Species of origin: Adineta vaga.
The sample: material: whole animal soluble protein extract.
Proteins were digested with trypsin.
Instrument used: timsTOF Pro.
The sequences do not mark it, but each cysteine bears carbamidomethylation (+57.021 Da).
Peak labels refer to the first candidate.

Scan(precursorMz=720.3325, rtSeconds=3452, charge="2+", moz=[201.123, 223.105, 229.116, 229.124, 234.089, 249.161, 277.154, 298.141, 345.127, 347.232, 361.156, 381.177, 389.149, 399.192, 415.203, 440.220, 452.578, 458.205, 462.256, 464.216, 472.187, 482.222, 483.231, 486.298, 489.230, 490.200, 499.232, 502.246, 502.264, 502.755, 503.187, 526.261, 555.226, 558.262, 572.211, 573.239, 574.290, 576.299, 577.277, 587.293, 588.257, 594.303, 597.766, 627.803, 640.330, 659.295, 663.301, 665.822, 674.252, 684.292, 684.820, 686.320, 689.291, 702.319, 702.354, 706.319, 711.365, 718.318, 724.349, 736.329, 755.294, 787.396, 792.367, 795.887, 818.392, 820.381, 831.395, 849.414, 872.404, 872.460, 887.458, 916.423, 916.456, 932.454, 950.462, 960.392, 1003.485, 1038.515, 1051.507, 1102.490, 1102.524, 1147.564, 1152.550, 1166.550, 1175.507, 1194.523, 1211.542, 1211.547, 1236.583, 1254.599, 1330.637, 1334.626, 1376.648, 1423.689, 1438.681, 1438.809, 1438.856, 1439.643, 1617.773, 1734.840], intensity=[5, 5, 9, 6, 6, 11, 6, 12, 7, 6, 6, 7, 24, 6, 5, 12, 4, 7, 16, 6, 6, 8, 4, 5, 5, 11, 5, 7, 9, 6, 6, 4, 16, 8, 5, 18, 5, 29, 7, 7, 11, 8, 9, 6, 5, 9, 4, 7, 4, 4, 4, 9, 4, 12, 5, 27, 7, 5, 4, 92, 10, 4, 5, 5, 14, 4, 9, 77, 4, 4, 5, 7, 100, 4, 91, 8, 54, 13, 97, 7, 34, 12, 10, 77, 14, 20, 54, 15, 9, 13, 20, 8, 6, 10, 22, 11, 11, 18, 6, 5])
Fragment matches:
a2 201.12
b2 229.12
y3 347.23
a3 361.16
b3 389.15
y4 462.26
b4-H2O 472.19
b4 490.20
y9^2+ 526.26
b5-H2O 573.24
y5 576.30
y10-NH3^2+ 597.77
b6-H2O 686.32
y6-H2O 718.32
y6 736.33
y7 849.41
y8-H2O 932.45
y8 950.46
b8-H2O 960.39
y9 1051.51
y10-NH3 1194.52
y10 1211.54
parent 1439.64
Putative peptide: DLCTTICNDLSK, probability 65% / DLCTTLCNDLSK, probability 35%